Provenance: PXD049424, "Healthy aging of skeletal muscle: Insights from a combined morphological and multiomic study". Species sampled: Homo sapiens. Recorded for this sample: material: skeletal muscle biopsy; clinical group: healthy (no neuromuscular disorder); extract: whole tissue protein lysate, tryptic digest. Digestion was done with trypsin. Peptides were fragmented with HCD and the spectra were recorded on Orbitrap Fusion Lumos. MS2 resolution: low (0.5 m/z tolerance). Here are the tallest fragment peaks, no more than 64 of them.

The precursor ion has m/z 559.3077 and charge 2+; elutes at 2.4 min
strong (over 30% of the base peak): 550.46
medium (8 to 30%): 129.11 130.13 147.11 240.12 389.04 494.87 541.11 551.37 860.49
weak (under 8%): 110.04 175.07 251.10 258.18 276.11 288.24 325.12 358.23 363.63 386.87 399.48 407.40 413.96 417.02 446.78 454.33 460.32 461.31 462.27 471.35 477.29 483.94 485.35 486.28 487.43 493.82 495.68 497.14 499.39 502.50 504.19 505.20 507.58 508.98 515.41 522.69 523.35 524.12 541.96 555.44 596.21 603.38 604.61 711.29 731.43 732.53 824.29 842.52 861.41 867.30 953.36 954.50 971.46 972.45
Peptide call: EKEKVDLEK
ID confidence: 99%
PTMs: none | Calculated mass: 1116.6027 Da | Precursor mass error: -1.6 ppm | Bond coverage: 8 of 8 | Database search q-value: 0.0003 | Source protein: Isoform 3 of Aspartyl/asparaginyl beta-hydroxylase (ASPH, Q12797-3) | Residues: 166-174 | Protein's organism: Homo sapiens | Residues the ladder does not order: none
Assignments: 147.11 y1; 276.11 y2; 389.04 y3; 504.19 y4; 603.38 y5; 731.43 y6; 860.49 y7; 494.87 y8(2+); 515.41 b4; 971.46 b8; 129.11 y1-18; 240.12 b2-18; 711.29 b6-18; 550.46 p-18(2+); 505.20 y4+i; 732.53 y6+i; 861.41 y7+i; 972.45 b8+i